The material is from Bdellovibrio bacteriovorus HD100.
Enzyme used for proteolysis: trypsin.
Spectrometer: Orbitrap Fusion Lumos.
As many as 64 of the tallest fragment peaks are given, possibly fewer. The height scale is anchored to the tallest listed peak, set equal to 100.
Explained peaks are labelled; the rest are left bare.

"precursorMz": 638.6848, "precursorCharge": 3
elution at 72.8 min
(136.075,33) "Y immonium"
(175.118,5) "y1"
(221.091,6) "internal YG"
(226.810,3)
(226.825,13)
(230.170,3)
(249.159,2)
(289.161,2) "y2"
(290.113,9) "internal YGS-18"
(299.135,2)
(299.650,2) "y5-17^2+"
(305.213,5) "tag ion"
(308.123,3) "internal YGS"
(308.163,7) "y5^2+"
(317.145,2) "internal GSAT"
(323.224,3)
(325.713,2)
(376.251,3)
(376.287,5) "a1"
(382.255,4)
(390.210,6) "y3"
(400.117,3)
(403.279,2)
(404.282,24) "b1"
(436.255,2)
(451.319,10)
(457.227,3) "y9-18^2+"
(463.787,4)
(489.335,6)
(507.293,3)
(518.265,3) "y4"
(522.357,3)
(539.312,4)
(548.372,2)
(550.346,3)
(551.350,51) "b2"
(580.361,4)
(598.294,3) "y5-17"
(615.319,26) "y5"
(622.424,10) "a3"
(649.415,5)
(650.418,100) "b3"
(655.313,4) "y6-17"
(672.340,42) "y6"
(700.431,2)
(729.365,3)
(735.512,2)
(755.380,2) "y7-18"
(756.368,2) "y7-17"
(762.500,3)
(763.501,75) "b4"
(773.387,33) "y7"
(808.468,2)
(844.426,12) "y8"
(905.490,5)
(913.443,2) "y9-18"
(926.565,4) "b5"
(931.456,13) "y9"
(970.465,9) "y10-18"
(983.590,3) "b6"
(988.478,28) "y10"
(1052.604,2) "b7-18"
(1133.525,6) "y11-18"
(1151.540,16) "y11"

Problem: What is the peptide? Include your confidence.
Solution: [TMTpro]-VFVIYGSATGPQTNR
Conf.: 99%

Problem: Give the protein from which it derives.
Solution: Fibronectin type-III domain-containing protein (Bd3028, Q6MIW7), residues 1208 to 1222.

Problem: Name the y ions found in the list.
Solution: y1, y2, y3, y4, y5, y6, y7, y8, y9, y10 and y11.